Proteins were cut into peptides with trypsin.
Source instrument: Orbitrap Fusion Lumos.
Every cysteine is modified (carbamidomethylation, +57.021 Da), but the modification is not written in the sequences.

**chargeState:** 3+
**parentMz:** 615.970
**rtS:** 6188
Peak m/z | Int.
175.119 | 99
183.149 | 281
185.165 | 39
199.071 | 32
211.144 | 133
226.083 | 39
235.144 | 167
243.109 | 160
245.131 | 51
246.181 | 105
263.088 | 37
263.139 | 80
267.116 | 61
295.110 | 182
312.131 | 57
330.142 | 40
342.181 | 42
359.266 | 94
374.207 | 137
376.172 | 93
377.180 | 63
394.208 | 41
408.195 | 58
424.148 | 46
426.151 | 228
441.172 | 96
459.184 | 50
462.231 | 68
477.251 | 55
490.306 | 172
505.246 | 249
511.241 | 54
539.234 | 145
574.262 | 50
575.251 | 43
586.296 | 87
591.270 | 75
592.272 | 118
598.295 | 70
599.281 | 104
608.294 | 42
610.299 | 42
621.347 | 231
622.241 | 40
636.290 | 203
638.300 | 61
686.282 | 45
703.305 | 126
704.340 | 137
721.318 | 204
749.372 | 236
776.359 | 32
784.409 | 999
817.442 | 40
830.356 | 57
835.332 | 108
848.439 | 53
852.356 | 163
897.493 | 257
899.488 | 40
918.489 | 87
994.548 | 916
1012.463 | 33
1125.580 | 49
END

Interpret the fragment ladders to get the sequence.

Converting the precursor at m/z 615.970 (3+) to neutral mass gives 1844.888 Da.

Here is the y series, read from the C-terminus and starting from water plus a proton (19.018):
y2 246.181: +227.163 = a gap that fits K + V (order open)
y3 359.266: +113.085 = L/I
y4 490.306: +131.040 = M
y5 621.347: +131.041 = M
y6 784.409: +163.062 = Y
y7 897.493: +113.084 = L/I
y8 994.548: +97.055 = P
y9 1125.580: +131.032 = M
Whole peptide (MH+) minus the last y ion: 720.32 = a gap of unknown composition

Stepping through the b ions from the N-terminus, beginning from a proton (1.007):
b2 263.139: +262.132 = a gap that fits V + Y (order open)
b3 377.180: +114.041 = N
b4 505.246: +128.066 = Q
b5 592.272: +87.026 = S
b6 721.318: +129.046 = E
b7 852.356: +131.038 = M

Partial sequence: [262.132 Da]NQSEMPLYMML[227.163 Da]. L is written for L/I.

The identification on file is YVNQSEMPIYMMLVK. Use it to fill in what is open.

262.132 = YV (calculated 262.132)
227.163 = VK (calculated 227.163)
Total: 1844.887 Da calculated, 1844.888 Da from the precursor.

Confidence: firm
Peak labels: 183.149 (int(PI-CO)), 211.144 (int(PI)), 235.144 (a2+), 243.109 (int(NQ)), 245.131 (b2-H2O+), 246.181 (y2+), 263.088 (int(MM)), 263.139 (b2+), 267.116 (int(YM-CO)), 295.110 (int(YM)), 312.131 (int(NQS-H2O)), 330.142 (int(NQS)), 359.266 (y3+), 374.207 (int(PIY)), 376.172 (int(MML)), 377.180 (b3+), 408.195 (int(IYM)), 426.151 (int(YMM)), 459.184 (int(NQSE)), 490.306 (y4+), 505.246 (b4+), 539.234 (int(IYMM)), 574.262 (b5-H2O+), 575.251 (b5-NH3+), 592.272 (b5+), 610.299 (parent-NH3+++), 621.347 (y5+), 636.290 (int(PIYMM)), 703.305 (b6-H2O+), 721.318 (b6+), 749.372 (int(PIYMML)), 784.409 (y6+), 835.332 (b7-NH3+), 852.356 (b7+), 897.493 (y7+), 994.548 (y8+), 1125.580 (y9+)